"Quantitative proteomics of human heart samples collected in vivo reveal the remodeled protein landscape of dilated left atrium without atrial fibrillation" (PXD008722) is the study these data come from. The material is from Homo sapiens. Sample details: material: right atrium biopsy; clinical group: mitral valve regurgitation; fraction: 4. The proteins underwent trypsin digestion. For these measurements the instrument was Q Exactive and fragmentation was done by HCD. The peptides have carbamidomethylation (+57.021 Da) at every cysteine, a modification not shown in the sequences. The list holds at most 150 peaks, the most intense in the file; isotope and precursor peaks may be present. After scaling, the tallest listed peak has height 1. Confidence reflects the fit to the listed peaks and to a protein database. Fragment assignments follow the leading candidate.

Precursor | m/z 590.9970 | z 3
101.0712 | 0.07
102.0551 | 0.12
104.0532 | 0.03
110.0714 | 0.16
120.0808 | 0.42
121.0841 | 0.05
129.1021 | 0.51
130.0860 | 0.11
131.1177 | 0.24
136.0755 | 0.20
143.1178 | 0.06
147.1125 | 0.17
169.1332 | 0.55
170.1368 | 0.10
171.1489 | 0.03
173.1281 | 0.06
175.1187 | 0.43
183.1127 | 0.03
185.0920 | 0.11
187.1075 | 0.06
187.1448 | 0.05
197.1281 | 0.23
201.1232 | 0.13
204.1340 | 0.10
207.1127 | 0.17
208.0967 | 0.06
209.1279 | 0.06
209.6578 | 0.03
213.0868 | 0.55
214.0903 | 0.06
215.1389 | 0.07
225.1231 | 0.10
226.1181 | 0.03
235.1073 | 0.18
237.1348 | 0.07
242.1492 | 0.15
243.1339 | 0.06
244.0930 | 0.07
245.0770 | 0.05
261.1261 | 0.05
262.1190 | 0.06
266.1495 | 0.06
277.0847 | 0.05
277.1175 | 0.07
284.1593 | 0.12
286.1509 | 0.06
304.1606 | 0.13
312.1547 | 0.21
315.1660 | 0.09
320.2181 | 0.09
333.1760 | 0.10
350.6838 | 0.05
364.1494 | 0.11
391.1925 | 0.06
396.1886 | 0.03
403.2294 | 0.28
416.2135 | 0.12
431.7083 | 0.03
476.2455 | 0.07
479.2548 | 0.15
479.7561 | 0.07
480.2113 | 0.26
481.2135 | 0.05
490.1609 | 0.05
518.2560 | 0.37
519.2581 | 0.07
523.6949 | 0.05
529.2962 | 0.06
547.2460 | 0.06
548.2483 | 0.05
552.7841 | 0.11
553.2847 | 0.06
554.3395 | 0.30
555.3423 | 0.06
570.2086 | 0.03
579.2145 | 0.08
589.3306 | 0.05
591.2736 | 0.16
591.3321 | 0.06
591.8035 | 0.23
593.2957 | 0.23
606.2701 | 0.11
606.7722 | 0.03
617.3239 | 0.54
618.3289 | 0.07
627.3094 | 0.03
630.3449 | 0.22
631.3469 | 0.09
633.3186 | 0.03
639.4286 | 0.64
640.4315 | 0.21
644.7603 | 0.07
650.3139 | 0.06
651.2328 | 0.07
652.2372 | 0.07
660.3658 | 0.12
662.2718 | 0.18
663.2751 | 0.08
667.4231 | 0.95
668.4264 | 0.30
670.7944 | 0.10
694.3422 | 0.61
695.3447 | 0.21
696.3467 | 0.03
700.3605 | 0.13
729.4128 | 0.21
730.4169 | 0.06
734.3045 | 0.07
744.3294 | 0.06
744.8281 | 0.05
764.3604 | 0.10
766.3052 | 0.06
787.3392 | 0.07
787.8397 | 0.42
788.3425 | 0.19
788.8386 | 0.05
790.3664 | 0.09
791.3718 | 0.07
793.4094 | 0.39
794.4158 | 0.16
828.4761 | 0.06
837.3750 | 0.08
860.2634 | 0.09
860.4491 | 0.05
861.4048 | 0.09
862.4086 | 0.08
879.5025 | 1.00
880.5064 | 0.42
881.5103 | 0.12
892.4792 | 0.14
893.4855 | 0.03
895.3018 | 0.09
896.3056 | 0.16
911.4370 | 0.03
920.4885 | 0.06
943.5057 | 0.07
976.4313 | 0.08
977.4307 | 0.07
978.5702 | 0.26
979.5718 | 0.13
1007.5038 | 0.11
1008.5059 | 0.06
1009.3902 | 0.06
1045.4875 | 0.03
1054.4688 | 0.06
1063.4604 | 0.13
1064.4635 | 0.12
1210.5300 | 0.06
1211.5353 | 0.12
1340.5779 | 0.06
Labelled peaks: 147.11 is y1+, 204.13 is y2+, 333.18 is y3+, 480.21 is y4+, 593.30 is y5+, 694.34 is y6+, 793.41 is y7+, 892.48 is y8+, 1007.50 is y9+, 552.78 is y10++, 554.34 is b6+, 667.42 is b7+, 879.50 is b9+, 978.57 is b10+, 129.10 is y1-H2O+, 130.09 is y1-NH3+, 187.11 is y2-NH3+, 315.17 is y3-H2O+, 416.21 is y4-CH4SO+, 529.30 is y5-CH4SO+, 630.34 is y6-CH4SO+, 729.41 is y7-CH4SO+, 828.48 is y8-CH4SO+, 943.51 is y9-CH4SO+, 639.43 is a7+, 312.15 is int PDV, 102.06 is Imm-E, 104.05 is Imm-M, 481.21 is y4+ M+1, 553.28 is y10++ M+1, 555.34 is b6+ M+1, 631.35 is y6-CH4SO+ M+1, 640.43 is a7+ M+1, 668.43 is b7+ M+1, 695.34 is y6+ M+1, 696.35 is y6+ M+2, 730.42 is y7-CH4SO+ M+1, 794.42 is y7+ M+1, 880.51 is b9+ M+1, 881.51 is b9+ M+2, 893.49 is y8+ M+1, 979.57 is b10+ M+1, 1008.51 is y9+ M+1
Putative peptide: GRLIGGLPDVVTIM(ox)EGK
How sure: secure, 99%
Other possibilities: none found
Elemental formula: C77H135N21O24S | Monoisotopic mass: 1769.9710 Da | Bonds covered: 11 of 16 | Protein: Myomesin-2 (MYOM2, P54296) | Species: Homo sapiens | Precursor neutral mass: 1769.969 Da